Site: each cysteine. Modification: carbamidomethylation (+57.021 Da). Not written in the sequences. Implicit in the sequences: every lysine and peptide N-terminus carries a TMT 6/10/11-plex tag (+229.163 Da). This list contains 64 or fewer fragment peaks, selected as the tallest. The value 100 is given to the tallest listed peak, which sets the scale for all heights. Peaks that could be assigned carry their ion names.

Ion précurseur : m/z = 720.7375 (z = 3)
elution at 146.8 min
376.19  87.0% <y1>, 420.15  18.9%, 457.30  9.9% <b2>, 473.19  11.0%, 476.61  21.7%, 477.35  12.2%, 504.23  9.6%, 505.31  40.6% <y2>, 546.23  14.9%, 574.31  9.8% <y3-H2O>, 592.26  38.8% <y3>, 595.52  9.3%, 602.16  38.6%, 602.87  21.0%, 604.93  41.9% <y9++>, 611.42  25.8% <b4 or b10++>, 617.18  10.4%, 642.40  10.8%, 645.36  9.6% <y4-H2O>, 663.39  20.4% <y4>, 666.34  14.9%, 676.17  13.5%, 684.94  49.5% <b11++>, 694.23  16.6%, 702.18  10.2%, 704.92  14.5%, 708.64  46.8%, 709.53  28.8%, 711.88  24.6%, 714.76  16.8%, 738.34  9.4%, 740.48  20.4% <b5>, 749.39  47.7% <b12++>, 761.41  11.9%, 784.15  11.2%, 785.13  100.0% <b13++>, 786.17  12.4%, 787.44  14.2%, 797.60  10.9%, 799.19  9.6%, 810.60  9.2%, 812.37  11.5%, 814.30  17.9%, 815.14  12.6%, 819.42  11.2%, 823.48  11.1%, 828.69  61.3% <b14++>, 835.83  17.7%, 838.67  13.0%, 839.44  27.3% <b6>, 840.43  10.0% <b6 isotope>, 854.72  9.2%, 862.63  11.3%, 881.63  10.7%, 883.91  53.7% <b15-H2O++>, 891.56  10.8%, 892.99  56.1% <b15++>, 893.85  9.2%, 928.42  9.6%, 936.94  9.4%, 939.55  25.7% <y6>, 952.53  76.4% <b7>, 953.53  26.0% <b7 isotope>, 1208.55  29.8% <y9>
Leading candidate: LNPGEVLPTAFEASEK (99%)
Modified residues: only the fixed ones
Elemental formula: C92[13C]8H160N20[15N]2O30
Calculated monoisotopic mass: 2159.1880 Da
From protein: Tubulointerstitial nephritis antigen-like (TINAGL1, Q9GZM7)
Protein positions: 197-212
Taxon: Homo sapiens
Neutral mass: 2159.191 Da
Order not shown by the fragments: L1-N2, P3-E5, P8-A10

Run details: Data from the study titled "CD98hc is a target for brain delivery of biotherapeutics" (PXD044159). The material is from Homo sapiens. The protease used was trypsin. Fragmentation was carried out by CID, with Orbitrap Fusion as the instrument. Low-resolution MS/MS; allow 0.5 m/z on fragment masses.